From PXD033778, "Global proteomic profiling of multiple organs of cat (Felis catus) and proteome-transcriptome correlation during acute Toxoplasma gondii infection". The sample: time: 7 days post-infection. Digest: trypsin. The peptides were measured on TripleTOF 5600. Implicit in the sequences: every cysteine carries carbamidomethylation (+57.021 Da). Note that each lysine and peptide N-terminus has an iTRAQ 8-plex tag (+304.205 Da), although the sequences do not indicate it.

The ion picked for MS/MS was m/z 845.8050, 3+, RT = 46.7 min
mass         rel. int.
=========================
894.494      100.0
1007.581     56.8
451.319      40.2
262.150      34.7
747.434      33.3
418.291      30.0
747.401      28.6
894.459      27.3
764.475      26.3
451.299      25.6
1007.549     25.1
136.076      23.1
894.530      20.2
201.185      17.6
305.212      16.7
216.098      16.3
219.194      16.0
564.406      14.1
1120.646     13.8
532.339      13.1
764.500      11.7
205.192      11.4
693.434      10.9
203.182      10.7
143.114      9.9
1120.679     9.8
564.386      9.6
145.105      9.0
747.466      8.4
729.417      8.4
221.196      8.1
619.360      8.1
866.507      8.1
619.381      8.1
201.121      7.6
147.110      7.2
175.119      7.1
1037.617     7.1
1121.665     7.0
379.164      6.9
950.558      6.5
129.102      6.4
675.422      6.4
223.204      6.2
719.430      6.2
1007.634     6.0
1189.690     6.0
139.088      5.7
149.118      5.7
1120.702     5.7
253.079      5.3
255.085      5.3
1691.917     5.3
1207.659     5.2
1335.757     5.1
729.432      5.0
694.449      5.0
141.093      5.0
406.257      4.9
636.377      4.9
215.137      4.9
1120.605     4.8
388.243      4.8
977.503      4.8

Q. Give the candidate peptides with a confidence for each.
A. INSQFILSQYSSVAELK, probability 0.90

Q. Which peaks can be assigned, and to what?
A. 136.076 imm Y | 201.121 int. LS | 216.098 int. SQ | 305.212 tag ion | 379.164 int. SQY | 418.291 b1 | 451.319 y1 | 532.339 b2 | 564.406 y2 | 619.381 b3 | 675.422 y3-H2O | 693.434 y3 | 719.430 a4 | 729.417 b4-H2O | 747.434 b4 | 747.466 y4-NH3 | 764.475 y4 | 866.507 a5 | 894.494 b5 | 1007.581 b6 | 1037.617 y7 | 1120.679 b7 | 1189.690 b8-H2O | 1335.757 b9

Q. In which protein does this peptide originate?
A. Collagen alpha-4(VI) chain-like (COL6A3, A0ABI7ZRI3), residues 695 to 711.

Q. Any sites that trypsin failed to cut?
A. There are none.

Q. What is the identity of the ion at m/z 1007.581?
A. m/z 1007.581 represents b6, namely the first 6 residues (INSQFI), charge 1+.